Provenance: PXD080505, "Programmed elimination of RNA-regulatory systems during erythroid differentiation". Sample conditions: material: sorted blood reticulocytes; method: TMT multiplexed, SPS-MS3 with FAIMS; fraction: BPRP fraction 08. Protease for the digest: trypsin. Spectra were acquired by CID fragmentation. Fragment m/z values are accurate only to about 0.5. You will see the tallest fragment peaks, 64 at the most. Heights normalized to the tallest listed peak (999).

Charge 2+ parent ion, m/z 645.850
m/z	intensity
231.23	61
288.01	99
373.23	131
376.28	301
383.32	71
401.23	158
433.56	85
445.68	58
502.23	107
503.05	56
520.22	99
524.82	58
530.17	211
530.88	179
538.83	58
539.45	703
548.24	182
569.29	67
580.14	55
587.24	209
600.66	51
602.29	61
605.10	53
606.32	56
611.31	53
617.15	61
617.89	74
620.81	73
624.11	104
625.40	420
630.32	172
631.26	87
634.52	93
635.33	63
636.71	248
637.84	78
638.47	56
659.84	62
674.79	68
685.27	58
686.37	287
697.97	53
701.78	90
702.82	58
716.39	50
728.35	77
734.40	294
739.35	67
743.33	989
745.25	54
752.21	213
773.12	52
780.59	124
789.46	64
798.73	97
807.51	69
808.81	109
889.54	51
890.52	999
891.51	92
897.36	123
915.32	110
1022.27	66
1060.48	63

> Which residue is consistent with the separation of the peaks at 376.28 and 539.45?
The distance between the peaks is 163.17, which fits the residue mass of tyrosine (Y), 163.06.

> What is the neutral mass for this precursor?
A neutral mass of 1289.685 Da follows from (m/z − 1.00728) × 2.

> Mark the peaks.
376.28: y1; 539.45: y2; 686.37: y3; 743.33: y4; 890.52: y5; 445.68: y5(2+); 502.23: y6(2+); 1060.48: y7; 530.88: y7(2+); 231.23: b2; 288.01: b3; 401.23: b4; 548.24: b5; 605.10: b6; 752.21: b7; 915.32: b8; 530.17: b5-18; 587.24: b6-18; 734.40: b7-18; 897.36: b8-18; 373.23: a4; 520.22: a5; 636.71: p-18(2+); 891.51: y5 M+1

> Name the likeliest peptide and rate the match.
- TEGLFGFYK[TMT6plex] (high)

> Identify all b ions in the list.
b2, b3, b4, b5, b6, b7 and b8.

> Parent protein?
Mitochondrial 2-oxodicarboxylate carrier (Slc25a21, Q8BZ09, Mus musculus), residues 65 to 73.